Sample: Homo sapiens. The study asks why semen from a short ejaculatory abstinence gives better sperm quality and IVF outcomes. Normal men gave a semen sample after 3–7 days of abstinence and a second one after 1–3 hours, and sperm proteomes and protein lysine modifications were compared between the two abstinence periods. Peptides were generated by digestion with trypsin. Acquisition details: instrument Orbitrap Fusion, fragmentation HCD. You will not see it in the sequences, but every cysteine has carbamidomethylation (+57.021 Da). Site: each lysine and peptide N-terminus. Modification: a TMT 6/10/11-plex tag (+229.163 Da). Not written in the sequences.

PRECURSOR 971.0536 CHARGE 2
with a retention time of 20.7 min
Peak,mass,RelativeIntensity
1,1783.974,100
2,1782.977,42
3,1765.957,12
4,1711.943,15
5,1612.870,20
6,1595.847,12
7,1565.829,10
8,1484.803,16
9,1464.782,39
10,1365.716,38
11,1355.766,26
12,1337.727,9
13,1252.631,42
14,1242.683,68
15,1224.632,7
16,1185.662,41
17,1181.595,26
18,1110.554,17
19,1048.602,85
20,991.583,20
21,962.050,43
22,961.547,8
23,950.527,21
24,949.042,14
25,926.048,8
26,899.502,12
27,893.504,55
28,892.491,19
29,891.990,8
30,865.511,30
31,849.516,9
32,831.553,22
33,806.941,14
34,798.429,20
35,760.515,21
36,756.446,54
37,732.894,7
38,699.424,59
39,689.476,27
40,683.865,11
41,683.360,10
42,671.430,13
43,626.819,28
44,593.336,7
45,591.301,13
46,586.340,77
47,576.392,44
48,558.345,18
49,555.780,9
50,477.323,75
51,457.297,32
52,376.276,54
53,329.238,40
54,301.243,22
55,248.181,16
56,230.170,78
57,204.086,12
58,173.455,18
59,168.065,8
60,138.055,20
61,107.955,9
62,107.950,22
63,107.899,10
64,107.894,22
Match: VQELGHGCAALVTK (confidence 0.99)
Mods: only the fixed ones; Elemental formula: C79[13C]8H147N21[15N]2O24S; Theoretical neutral mass: 1940.0919 Da; Backbone bonds with an ion: 13 of 13; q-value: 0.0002; From protein: Talin-1 (TLN1, Q9Y490); Species: Homo sapiens; Observed mass: 1940.093 Da; Order not shown by the fragments: none
Interpreted peaks:
whole tag	230.170
a1	301.243
b1	329.238
y1	376.276
b2	457.297
y2	477.323
b8(2+)	555.780
a3	558.345
y3	576.392
b3	586.340
b9(2+)	591.301
y9(2+)	593.336
b10(2+)	626.819
a4	671.430
b11(2+)	683.360
b11(2+) 13C	683.865
y4	689.476
b4	699.424
b12(2+)	732.894
b5	756.446
y5	760.515
y13-NH3(2+)	798.429
y13(2+)	806.941
y6	831.553
a6	865.511
b6	893.504
b7	950.527
precursor-H2O(2+)	962.050
y7	991.583
y8	1048.602
b8	1110.554
b9	1181.595
y9	1185.662
a10	1224.632
y10	1242.683
b10	1252.631
a11	1337.727
y11	1355.766
b11	1365.716
b12	1464.782
y12	1484.803
b13	1565.829
y13-NH3	1595.847
y13	1612.870